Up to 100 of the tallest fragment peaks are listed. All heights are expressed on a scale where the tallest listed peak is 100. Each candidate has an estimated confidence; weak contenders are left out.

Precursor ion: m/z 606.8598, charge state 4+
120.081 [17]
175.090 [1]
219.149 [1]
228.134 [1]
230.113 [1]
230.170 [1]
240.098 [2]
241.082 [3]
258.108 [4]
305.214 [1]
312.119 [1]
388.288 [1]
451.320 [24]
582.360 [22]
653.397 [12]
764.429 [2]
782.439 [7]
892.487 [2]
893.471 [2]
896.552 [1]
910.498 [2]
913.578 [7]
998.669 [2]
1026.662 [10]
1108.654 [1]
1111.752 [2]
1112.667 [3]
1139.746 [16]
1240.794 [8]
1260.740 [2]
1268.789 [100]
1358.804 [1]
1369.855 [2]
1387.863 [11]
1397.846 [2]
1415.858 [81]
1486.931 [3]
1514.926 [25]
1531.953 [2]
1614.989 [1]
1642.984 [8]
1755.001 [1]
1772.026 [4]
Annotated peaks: y1 451.320, y2 582.360, y3 653.397, y4 782.439, y5 910.498, b5 913.578, b6 1026.662, b7 1139.746, b8 1268.789, b9 1415.858, b10 1514.926, b11 1642.984, b12 1772.026, y4-H2O 764.429, y5-H2O 892.487, y5-NH3 893.471, b5-NH3 896.552, b9-H2O 1397.846, b12-NH3 1755.001, a6 998.669, a7 1111.752, a8 1240.794, a9 1387.863, a10 1486.931, a11 1614.989, internal VQ 228.134, internal QE-CO 230.113, internal QE-H2O 240.098, internal QE 258.108, Imm-F 120.081, tag ion 305.214
Top candidate: (tmtpro)-RLPLEILEFVQEAMK(tmtpro) (high, 99%)
Molecular formula: C99[13C]14H188N22[15N]4O29S
Share of listed intensity explained: 95%
Source protein: 1-phosphatidylinositol 4,5-bisphosphate phosphodiesterase beta-1 (Plcb1, P10687)
Residues: 1156-1170
Protein's organism: Rattus norvegicus
Order taken from the database: R1-E5

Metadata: Sampled organism(s): Rattus norvegicus. Conditions of this sample: material: hippocampus; time: young adult (8 weeks old at start); tmt mix: ethanol gavage and water gavage rats; fraction: 22. Proteins were cut into peptides with trypsin. The spectra were recorded on Q Exactive HF.